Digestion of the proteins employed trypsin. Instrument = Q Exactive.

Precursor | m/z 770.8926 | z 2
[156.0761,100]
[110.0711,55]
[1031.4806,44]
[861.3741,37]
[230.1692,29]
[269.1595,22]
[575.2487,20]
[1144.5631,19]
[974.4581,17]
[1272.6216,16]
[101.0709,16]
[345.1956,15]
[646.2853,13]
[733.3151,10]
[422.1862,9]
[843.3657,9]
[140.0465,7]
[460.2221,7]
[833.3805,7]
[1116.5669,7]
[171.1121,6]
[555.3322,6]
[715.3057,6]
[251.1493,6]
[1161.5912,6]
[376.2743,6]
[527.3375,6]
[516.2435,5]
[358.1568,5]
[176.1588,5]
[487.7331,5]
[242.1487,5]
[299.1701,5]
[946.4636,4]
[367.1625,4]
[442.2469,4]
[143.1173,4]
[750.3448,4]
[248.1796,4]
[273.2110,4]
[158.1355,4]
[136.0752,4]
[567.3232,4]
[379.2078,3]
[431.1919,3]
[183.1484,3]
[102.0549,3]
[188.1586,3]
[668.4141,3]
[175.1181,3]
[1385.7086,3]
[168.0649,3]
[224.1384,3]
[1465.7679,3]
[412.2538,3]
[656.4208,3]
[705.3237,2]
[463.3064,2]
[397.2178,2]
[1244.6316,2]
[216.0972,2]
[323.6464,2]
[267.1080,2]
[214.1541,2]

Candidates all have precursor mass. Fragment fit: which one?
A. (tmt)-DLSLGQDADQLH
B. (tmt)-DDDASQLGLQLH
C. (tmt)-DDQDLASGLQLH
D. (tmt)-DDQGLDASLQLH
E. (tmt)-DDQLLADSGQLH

B fits best. b and y ions matched: 7 for A, 15 for B, 11 for C, 9 for D and 8 for E.

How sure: 0.99
Fragment annotation: imm. Q = 101.0709; imm. H = 110.0711; LG-CO internal = 143.1173; y1 = 156.0761; LG internal = 171.1121; QL-CO internal = 214.1541; SQ internal = 216.0972; tag ion = 230.1692; QL internal = 242.1487; y2-H2O = 251.1493; y2 = 269.1595; QLG internal = 299.1701; b1 = 345.1956; y3-H2O = 379.2078; y3 = 397.2178; QLGL internal = 412.2538; b2 = 460.2221; y5 = 567.3232; b3 = 575.2487; b4 = 646.2853; a5 = 705.3237; b5-H2O = 715.3057; b5 = 733.3151; a6 = 833.3805; b6-H2O = 843.3657; b6 = 861.3741; a7 = 946.4636; b7 = 974.4581; b8 = 1031.4806; a9 = 1116.5669; b9 = 1144.5631; a10 = 1244.6316; b10 = 1272.6216; b11 = 1385.7086